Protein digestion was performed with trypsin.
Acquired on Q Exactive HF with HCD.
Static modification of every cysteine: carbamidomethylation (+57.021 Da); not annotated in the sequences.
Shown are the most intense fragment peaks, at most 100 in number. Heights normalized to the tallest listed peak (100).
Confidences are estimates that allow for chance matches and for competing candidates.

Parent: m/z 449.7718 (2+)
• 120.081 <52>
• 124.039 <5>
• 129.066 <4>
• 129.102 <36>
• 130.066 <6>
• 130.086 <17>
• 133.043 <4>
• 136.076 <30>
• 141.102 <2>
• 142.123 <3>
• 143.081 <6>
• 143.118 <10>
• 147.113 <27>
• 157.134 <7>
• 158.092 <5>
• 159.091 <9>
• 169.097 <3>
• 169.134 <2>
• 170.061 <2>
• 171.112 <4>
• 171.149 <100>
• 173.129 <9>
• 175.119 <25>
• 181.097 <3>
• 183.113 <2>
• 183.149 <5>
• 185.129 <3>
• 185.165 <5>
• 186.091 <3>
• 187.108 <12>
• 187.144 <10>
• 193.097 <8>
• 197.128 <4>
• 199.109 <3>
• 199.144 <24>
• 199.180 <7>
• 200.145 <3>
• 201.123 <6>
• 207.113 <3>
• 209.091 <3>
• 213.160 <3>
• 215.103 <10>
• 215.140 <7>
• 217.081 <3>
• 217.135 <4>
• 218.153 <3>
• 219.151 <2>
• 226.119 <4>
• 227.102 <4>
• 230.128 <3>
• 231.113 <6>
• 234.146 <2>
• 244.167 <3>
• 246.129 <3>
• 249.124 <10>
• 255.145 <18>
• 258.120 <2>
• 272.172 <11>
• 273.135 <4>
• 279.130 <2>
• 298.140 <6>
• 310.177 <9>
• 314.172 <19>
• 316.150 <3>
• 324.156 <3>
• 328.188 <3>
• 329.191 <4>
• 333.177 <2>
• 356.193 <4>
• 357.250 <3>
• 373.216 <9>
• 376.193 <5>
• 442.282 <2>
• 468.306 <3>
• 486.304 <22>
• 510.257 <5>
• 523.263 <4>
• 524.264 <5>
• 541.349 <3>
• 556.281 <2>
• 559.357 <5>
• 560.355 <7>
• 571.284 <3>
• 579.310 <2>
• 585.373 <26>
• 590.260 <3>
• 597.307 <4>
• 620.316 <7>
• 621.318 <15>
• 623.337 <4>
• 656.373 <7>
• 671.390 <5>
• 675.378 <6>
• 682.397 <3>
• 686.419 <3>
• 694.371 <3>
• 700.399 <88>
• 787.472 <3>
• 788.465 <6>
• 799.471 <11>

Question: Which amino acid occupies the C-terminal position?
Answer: The residue is arginine (R).

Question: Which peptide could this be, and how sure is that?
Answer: VVDVLTPR (99%)

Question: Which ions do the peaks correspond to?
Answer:
| m/z | ion |
|---|---|
| 158.092 | y1-NH3 |
| 171.112 | internal-TP-CO |
| 171.149 | a2 |
| 175.119 | y1 |
| 181.097 | internal-TP-H2O |
| 185.165 | internal-VL-CO |
| 187.108 | internal-VD-CO |
| 187.144 | internal-LT-CO |
| 197.128 | internal-LT-H2O |
| 199.109 | internal-TP |
| 199.144 | b2 |
| 213.160 | internal-VL |
| 215.103 | internal-VD |
| 215.140 | internal-LT |
| 255.145 | y2-NH3 |
| 272.172 | y2 |
| 314.172 | b3 |
| 328.188 | internal-DVL |
| 356.193 | y3-NH3 |
| 373.216 | y3 |
| 486.304 | y4 |
| 585.373 | y5 |
| 700.399 | y6 |
| 799.471 | y7 |

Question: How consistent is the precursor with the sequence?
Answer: Referenced to the computed m/z of 449.7715, the error is +0.8 ppm.

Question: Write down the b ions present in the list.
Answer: b2 and b3.

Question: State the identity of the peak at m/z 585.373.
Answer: Identity of m/z 585.373: y5 - the last 5 residues (VLTPR), charge 1+.